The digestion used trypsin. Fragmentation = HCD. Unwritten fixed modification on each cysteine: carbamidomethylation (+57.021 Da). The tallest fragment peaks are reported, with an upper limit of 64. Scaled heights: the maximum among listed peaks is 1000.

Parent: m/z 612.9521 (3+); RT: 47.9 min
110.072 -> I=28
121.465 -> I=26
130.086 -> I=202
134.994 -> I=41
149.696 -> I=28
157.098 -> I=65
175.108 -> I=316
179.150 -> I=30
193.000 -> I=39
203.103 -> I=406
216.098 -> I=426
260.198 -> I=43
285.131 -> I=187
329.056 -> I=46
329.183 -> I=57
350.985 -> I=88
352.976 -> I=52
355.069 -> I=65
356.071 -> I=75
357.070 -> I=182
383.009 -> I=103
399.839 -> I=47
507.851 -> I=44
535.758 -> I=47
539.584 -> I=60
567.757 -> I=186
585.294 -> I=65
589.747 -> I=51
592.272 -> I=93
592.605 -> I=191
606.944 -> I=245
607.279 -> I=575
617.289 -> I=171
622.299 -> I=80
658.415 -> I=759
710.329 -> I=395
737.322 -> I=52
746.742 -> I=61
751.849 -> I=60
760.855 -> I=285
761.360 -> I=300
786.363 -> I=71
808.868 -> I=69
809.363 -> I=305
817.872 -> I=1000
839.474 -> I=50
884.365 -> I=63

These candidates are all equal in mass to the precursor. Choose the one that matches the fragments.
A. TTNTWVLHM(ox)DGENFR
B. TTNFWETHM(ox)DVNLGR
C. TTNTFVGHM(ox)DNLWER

A fits best. A count of matched b and y ions gives 9 for A, 3 for B and 4 for C.

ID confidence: confident
Identified fragments: 817.872 is y13++, 607.279 is parent-NH3+++, 216.098 is internal TN, 203.103 is b2, 710.329 is y11++, 175.108 is a2, 809.363 is y13-NH3++, 761.360 is y12++ iso1, 760.855 is y12++, 606.944 is parent-H2O+++, 567.757 is y9++, 617.289 is y10++, 622.299 is y5, 808.868 is y13-H2O++, 585.294 is y10-CH4SO++, 884.365 is y7, 751.849 is y12-H2O++, 737.322 is y6, 535.758 is y9-CH4SO++, 110.072 is H immonium